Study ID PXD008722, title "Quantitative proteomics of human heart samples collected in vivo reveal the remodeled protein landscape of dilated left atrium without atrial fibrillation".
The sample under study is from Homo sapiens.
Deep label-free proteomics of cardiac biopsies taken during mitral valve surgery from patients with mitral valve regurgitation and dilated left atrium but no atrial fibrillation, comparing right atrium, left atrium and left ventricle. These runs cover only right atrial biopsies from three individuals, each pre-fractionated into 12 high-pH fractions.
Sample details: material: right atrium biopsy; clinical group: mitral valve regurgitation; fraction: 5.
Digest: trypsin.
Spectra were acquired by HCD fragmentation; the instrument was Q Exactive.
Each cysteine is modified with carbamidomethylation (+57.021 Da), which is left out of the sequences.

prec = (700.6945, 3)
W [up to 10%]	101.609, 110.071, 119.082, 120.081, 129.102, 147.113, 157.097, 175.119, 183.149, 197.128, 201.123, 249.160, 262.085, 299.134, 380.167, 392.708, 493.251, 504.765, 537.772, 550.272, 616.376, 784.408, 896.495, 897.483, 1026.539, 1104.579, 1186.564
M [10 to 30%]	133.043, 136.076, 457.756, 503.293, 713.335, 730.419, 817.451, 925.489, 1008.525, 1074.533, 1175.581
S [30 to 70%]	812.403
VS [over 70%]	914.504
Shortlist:
1. NQHLGYVLTCPSNLGTGLR (99%)
Modifications: only the fixed ones
Chemical formula: C90H146N28O28S
Error: +1.6 ppm
Intensity explained: 87%
Cleavages seen: 13 of 18
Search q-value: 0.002
Termini: one end was not made by the enzyme
Order not fixed by the main ion series: N1-H3, G15-L18
Fragment annotation: 110.071 (Imm-H), 133.043 (Imm-C(cam)), 136.076 (Imm-Y), 175.119 (y1), 262.085 (internal-TC), 299.134 (internal-PSN), 380.167 (b3), 457.756 (y9++), 493.251 (b4), 503.293 (y5), 504.765 (b9-H2O++), 537.772 (y10++), 550.272 (b5), 616.376 (y6), 713.335 (b6), 730.419 (y7), 784.408 (a7), 812.403 (b7), 817.451 (y8), 896.495 (y9-H2O), 897.483 (y9-NH3), 914.504 (y9), 925.489 (b8), 1008.525 (b9-H2O), 1026.539 (b9), 1074.533 (y10), 1175.581 (y11), 1186.564 (b10)